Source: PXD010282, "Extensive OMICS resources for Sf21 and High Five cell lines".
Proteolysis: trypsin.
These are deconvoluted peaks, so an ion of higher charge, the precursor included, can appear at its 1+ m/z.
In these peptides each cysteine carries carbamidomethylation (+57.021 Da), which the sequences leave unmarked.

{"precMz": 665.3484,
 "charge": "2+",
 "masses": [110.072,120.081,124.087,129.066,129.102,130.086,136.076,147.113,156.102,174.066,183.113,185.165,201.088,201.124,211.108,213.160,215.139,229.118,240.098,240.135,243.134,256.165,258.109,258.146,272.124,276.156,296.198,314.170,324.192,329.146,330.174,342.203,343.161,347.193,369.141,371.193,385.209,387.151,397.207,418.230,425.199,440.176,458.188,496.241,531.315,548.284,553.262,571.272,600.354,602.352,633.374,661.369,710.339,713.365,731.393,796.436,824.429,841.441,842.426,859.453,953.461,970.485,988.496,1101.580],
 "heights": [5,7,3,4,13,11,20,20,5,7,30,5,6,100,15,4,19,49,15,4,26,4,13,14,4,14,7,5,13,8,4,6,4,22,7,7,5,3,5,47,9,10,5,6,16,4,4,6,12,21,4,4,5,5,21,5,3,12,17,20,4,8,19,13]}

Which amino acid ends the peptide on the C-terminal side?
K, lysine.

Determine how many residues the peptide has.
12 residues long.

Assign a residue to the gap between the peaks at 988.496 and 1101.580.
A gap of 113.084 fits leucine or isoleucine (L/I), residue mass 113.084.

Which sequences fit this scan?
EVLEQEAIAAEK
Conf.: 99%

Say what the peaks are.
201.12 a2, 229.12 b2, 418.23 y4, 243.13 internal LE, 347.19 y3, 731.39 y7, 602.35 y6, 147.11 y1, 859.45 y8, 215.14 internal LE-CO, 988.50 y9, 842.43 y8-NH3, 531.32 y5, 211.11 b2-H2O, 240.10 internal EQ-H2O, 276.16 y2, 258.15 y2-H2O, 258.11 internal EQ, 1101.58 y10, 324.19 b3-H2O, 129.10 y1-H2O, 841.44 y8-H2O, 130.09 y1-NH3, 329.15 internal QEA, 970.49 y9-H2O, 369.14 internal EQE-H2O, 371.19 internal LEQ, 342.20 b3, 201.09 internal EA, 185.17 internal VL-CO, 314.17 internal EAI, 710.34 b6-H2O, 458.19 internal EQEA, 385.21 internal EAIA, 256.17 internal AIA, 272.12 internal AAE, 213.16 internal VL, 387.15 internal EQE

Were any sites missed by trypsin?
No site was missed.

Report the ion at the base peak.
The annotation at m/z 201.124 is a2, which stands for the first 2 residues (EV), charge 1+, minus CO.

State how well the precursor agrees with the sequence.
Referenced to the computed m/z of 665.3485, the error is -0.1 ppm.